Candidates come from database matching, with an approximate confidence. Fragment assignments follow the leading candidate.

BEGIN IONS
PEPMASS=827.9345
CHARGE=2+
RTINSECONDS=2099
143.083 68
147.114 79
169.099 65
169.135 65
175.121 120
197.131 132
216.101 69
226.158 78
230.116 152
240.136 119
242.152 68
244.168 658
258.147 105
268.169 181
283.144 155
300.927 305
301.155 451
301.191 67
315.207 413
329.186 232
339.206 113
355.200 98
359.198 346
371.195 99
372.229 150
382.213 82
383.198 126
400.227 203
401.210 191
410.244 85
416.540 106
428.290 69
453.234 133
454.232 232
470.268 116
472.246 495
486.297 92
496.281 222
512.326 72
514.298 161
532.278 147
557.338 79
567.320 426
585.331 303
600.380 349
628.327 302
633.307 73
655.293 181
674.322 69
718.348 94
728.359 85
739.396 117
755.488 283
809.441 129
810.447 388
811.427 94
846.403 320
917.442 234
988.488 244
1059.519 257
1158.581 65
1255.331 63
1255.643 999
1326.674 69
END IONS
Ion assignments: 147.114 is y1 +K, 532.278 is y6, 718.348 is y8 +AD, 846.403 is y10 +GA, 917.442 is y11 +A, 988.488 is y12 +A, 1059.519 is y13 +A, 1158.581 is y14 +V, 1255.643 is y15 +P, 628.327 is y15++, 1326.674 is y16 +A, 258.147 is b3 +VSA, 329.186 is b4 +A, 400.227 is b5 +A, 401.210 is y4-NH3, 169.099 is b2-H2O, 240.136 is b3-H2O, 382.213 is b5-H2O, 301.191 is a4, 372.229 is a5, 230.116 is internal SAA, 242.152 is internal VAA, 268.169 is internal APV, 301.155 is internal SAAA, 339.206 is internal AAPV, 410.244 is internal PVAAA
Top candidate: VSAAAPVAAAGAADGGAAEK (confidence 0.99)
Modifications: none
Theoretical neutral mass: 1653.8322 Da
Source protein: Large ribosomal subunit protein bL12 (rplL, A0A9Q3SVM8)
Measured neutral mass: 1653.854 Da
Specificity: one end was not made by the enzyme

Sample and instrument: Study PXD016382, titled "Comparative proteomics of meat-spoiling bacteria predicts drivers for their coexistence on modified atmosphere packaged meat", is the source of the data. Experimental condition: material: bacterial cells; medium: meat simulation medium; time: exponential growth phase. The peptides come from proteins digested with trypsin. The peptide ions were fragmented by HCD; the mass spectrometer was Q Exactive HF-X.